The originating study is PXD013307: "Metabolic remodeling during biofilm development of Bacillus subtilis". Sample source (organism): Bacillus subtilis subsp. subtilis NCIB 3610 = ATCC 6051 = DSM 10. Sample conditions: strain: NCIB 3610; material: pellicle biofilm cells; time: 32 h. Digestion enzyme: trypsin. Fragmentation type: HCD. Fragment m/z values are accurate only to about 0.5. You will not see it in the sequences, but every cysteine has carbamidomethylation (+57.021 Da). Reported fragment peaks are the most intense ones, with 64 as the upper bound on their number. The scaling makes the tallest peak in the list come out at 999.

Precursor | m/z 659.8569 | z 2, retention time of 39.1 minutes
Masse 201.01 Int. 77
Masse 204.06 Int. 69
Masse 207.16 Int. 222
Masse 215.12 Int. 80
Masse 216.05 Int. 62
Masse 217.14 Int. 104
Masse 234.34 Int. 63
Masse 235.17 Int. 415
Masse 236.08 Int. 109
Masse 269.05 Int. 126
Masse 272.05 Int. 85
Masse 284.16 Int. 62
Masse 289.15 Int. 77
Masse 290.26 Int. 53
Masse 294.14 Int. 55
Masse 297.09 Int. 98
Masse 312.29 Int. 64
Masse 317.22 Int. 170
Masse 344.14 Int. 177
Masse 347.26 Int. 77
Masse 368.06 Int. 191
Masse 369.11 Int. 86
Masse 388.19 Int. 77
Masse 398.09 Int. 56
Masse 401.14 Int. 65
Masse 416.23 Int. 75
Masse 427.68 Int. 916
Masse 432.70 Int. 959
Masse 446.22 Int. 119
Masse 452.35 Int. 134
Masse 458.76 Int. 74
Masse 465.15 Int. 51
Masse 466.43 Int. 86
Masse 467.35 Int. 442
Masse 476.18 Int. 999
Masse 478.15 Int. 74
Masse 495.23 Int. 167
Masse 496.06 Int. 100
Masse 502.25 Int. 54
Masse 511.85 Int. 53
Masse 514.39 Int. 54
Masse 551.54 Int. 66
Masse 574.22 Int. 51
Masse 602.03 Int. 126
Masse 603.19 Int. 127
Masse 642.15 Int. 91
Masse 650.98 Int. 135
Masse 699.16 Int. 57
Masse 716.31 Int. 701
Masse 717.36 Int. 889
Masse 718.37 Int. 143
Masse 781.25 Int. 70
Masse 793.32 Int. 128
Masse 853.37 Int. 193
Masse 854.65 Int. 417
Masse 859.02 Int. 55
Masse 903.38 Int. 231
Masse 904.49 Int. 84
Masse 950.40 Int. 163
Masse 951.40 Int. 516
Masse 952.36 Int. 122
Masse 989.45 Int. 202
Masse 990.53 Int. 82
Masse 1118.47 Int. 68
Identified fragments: y3 at 416.23, y6 at 793.32, y8 at 989.45, y8++ at 495.23, b2 at 217.14, b8 at 903.38, y4-NH3 at 514.39, b3-H2O at 312.29, prec-H2O++ at 650.98, b8 M+1 at 904.49, y8 M+1 at 990.53
Assignment: ESIPVFDDIRK, probability 90%
Mods: none; Elemental formula: C59H95N15O19; Theoretical neutral mass: 1317.6929 Da; Mass error: +4.8 ppm; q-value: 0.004; Protein's organism: Bacillus subtilis; Precursor neutral mass: 1317.699 Da